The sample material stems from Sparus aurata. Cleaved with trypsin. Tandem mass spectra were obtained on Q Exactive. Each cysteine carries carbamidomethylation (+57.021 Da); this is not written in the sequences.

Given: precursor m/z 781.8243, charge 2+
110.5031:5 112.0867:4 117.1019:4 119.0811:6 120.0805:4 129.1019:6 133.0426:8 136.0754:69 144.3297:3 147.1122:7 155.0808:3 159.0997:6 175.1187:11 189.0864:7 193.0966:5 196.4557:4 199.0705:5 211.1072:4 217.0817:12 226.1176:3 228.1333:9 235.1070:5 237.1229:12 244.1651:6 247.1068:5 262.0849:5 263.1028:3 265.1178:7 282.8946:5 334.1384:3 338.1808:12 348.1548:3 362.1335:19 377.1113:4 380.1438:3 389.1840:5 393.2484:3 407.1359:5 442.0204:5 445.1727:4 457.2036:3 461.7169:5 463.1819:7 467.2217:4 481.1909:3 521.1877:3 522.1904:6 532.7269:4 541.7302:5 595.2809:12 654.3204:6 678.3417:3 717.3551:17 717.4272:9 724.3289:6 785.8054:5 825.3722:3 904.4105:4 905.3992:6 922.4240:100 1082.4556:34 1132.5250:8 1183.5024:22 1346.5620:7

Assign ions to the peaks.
{"y1": 175.1187, "y2": 338.1808, "y3": 467.2217, "y4": 595.2809, "y5": 724.3289, "y6": 825.3722, "y7": 922.4240, "y7 2+": 461.7169, "y8": 1082.4556, "y8 2+": 541.7302, "y9": 1183.5024, "y10": 1346.5620, "b2": 217.0817, "b3": 380.1438, "b4": 481.1909, "y7-H2O": 904.4105, "y7-NH3": 905.3992, "y8-H2O 2+": 532.7269, "b2-H2O": 199.0705, "b3-H2O": 362.1335, "b4-H2O": 463.1819, "a2": 189.0864, "int. TY-CO": 237.1229, "int. TY-H2O": 247.1068, "int. TC": 262.0849, "int. TY": 265.1178, "Imm-R-NH3": 112.0867, "Imm-C(cam)": 133.0426, "Imm-Y": 136.0754}

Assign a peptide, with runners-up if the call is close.
1. DTYTCPTEQEYR: 0.99

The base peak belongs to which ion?
The peak at m/z 922.4240 belongs to y7, i.e. the last 7 residues (PTEQEYR), charge 1+.